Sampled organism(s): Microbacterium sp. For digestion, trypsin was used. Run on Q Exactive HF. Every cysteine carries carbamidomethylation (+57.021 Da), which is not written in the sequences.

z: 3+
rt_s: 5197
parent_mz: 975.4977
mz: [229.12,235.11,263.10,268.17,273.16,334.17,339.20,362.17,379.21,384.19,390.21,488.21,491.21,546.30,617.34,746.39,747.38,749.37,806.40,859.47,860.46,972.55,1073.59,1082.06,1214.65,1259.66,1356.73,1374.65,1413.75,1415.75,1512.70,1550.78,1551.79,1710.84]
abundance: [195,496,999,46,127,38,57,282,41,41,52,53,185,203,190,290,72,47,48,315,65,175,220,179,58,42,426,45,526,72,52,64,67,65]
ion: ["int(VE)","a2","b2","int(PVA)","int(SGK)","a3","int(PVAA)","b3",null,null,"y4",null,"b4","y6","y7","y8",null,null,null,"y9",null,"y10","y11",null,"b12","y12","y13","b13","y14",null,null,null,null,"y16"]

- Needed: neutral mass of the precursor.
  In daltons, 2923.471, from (m/z − 1.00728) × 3.

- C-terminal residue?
  R, that is, arginine.

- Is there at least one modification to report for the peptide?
  None.

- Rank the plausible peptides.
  {"DFVESGKPVAAICHGPWTLIEAGVASGR": "99%"}

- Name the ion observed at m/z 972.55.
  m/z 972.55 is labelled y10, which refers to the last 10 residues (LIEAGVASGR), charge 1+.

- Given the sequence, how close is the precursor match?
  The theoretical m/z is 975.4956, which gives an error of +2.1 ppm.